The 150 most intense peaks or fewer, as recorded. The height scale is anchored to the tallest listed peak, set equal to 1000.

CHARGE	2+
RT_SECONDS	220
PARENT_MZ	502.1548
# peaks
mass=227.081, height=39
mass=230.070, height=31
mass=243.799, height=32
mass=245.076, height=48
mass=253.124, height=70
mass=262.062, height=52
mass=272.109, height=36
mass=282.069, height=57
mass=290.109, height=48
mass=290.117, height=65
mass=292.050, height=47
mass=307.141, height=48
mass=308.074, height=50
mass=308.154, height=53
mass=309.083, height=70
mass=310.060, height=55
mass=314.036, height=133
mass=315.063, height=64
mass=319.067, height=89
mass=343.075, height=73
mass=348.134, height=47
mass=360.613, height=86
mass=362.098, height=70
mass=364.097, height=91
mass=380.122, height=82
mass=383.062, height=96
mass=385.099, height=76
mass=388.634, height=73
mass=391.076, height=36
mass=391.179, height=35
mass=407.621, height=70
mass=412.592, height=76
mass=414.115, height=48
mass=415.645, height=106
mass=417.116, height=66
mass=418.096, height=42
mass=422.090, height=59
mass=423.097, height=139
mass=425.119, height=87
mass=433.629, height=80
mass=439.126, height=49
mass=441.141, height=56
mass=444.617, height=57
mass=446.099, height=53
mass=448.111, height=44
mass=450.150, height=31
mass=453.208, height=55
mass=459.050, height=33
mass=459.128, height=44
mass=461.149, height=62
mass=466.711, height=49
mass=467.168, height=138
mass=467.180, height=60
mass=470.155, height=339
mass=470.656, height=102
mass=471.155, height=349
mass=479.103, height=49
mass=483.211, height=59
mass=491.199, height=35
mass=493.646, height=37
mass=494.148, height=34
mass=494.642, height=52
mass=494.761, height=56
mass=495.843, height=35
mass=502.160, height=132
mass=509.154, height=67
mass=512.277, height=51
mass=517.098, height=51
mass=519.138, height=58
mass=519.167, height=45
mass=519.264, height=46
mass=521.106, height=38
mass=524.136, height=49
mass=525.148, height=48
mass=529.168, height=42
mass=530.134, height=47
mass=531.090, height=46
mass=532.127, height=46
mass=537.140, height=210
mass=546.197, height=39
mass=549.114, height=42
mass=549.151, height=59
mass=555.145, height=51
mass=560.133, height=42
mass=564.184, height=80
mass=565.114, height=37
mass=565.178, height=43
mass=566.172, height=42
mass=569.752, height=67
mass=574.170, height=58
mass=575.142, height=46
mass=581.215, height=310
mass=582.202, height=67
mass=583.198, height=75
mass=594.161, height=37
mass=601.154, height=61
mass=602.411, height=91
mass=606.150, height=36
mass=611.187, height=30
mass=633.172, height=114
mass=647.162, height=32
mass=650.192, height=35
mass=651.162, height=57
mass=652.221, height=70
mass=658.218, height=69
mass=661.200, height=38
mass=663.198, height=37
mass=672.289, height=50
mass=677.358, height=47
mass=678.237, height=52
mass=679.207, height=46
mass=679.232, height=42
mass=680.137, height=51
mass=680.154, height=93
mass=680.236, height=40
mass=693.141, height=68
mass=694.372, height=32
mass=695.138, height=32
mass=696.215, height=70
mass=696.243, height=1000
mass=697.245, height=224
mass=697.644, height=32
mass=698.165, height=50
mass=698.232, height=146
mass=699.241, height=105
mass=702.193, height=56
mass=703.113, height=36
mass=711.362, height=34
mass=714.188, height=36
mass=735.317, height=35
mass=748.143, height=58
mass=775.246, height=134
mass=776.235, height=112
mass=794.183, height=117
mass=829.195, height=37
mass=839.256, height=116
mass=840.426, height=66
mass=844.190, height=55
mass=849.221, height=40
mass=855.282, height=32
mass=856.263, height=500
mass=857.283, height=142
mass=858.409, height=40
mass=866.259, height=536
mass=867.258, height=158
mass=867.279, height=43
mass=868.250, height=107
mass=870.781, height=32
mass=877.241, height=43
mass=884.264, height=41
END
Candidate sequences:
- M(+15.99)C(+57.02)DNC(+57.02)C(+57.02)K - 0.99
Mods: oxidation on M1, carbamidomethylation on C2, carbamidomethylation on C5 and carbamidomethylation on C6 | Elemental formula: C34H58N12O15S4 | Theoretical neutral mass: 1002.3027 Da | Precursor mass error: -7.7 ppm | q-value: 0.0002 | Protein: ATP-dependent DNA helicase Q1 (RECQL, P46063) | Taxon: Homo sapiens | Observed mass: 1002.295 Da | Order not shown by the fragments: C6-K7
Identified fragments:
ion	m/z
y(2) +C(+57.02)K	307.14
y(3) +C(+57.02)	467.18
y(4) +N	581.22
y(5) +D	696.24
y(6) +C(+57.02)	856.26
b(2) +M(+15.99)C(+57.02)	308.07
b(3) +D	423.10
b(4) +N	537.14
y(2)-NH3	290.12
y(3)-NH3	450.15
y(4)-NH3	564.18
y(5)-H2O	678.24
y(5)-NH3	679.21
y(6)-NH3	839.26
b(4)-H2O	519.14
b(5)-CH4SO	633.17
b(5)-NH3	680.15
parent-CH4SO²⁺	470.16
parent-NH3²⁺	493.65
parent²⁺	502.16
parent-CH4SO²⁺ 13C	470.66
parent-NH3²⁺ 13C	494.15
y(5) 13C	697.25

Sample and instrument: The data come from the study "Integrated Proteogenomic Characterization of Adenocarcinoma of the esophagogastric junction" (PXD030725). The sample was prepared from Homo sapiens. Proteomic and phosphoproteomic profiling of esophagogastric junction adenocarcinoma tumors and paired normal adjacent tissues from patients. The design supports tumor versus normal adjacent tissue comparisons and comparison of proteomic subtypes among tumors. The sample: material: esophagogastric junction tissue. The peptides come from proteins digested with trypsin. MS instrument: autoflex.